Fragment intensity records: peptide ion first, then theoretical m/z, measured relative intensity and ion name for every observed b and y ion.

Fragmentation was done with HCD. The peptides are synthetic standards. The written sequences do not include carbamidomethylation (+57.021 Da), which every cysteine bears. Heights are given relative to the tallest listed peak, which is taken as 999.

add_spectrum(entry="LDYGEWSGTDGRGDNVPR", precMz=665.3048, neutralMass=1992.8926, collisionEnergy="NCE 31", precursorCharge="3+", mass=[175.119,229.118,272.172,435.731,449.203,485.283,493.244,543.768,572.279,578.246,615.795,657.331,708.834,773.356,801.866,870.454,883.398,940.912], rel=[130,313,745,556,27,288,105,22,273,31,614,124,907,255,999,75,696,446], ann=["y1","b2","y2","y8^2","b4","y4","y9^2","y10^2","y11^2","b5","y12^2","y6","y13^2","y14^2","y15^2","y8","y16^2","y17^2"])

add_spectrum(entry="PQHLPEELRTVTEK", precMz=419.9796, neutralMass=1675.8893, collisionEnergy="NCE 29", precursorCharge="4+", mass=[147.113,182.092,226.119,238.634,276.155,287.161,351.682,363.178,367.533,377.203,401.216,401.219,416.203,423.756,434.238,438.914,476.262,476.271,484.600,488.277,510.935,527.286,552.798,573.314,577.319,601.320,601.325,650.854,657.867,701.378,726.396,975.547,1104.589], rel=[118,45,64,55,18,17,34,687,8,44,691,691,35,110,15,17,174,174,21,135,8,10,241,14,20,999,999,42,41,40,12,27,12], ann=["y1","b3^2","b2","b4^2","y2","b5^2","b6^2","b3","b9^3","y3","b10^3","y10^3","b7^2","y7^2","b11^3","y11^3","b4","y4","y12^3","y8^2","b13^3","y13^3","y9^2","b5","y5","b10^2","y10^2","b11^2","y11^2","b12^2","y12^2","y8","y9"])

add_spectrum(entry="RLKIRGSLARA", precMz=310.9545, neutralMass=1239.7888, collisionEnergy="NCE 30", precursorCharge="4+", mass=[246.156,270.192,271.180,317.193,334.240,362.751,365.720,398.287,406.267,422.262,430.277,486.309,517.309,574.331], rel=[469,281,32,999,46,67,170,102,136,687,84,72,29,81], ann=["y2","b2","b7^3","y3","b5^2","b6^2","y7^2","b3","b7^2","y8^2","y4","y9^2","y5","y6"])

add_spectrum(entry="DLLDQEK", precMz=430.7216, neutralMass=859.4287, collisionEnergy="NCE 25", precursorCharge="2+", mass=[147.113,229.118,276.155,316.666,342.202,373.208,404.214,457.229,519.241,632.325,714.330,745.409], rel=[21,311,38,33,13,20,63,3,367,999,2,7], ann=["y1","b2","y2","y5^2","b3","y6^2","y3","b4","y4","y5","b6","y6"])

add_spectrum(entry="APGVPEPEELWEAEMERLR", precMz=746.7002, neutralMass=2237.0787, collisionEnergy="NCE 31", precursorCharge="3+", mass=[169.097,175.119,222.656,226.119,288.203,325.187,422.240,444.304,452.737,551.282,610.298,666.840,704.387,731.361,795.883,844.409,904.467,908.930,957.457,1006.991,1033.510,1035.502,1084.028,1219.589], rel=[59,25,3,179,9,140,2,13,3,3,3,16,11,20,3,255,14,24,999,14,3,87,6,4], ann=["b2","y1","y3^2","b3","y2","b4","b5","y3","y7^2","b6","y9^2","y10^2","y5","y11^2","y12^2","y13^2","y7","y14^2","y15^2","y16^2","y8","y17^2","y18^2","y9"])

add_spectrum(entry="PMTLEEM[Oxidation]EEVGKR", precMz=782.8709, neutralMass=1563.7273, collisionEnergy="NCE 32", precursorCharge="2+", mass=[175.119,229.101,330.148,360.235,432.716,443.232,459.304,572.275,588.346,618.300,668.824,717.389,734.345,864.424,993.467,1122.510,1235.594,1336.641,1467.682], rel=[485,999,924,310,123,173,381,211,180,102,263,231,148,303,559,712,431,521,132], ann=["y1","b2","b3","y3","y7^2","b4","y4","b5","y5","y10^2","y11^2","y6","y12^2","y7","y8","y9","y10","y11","y12"])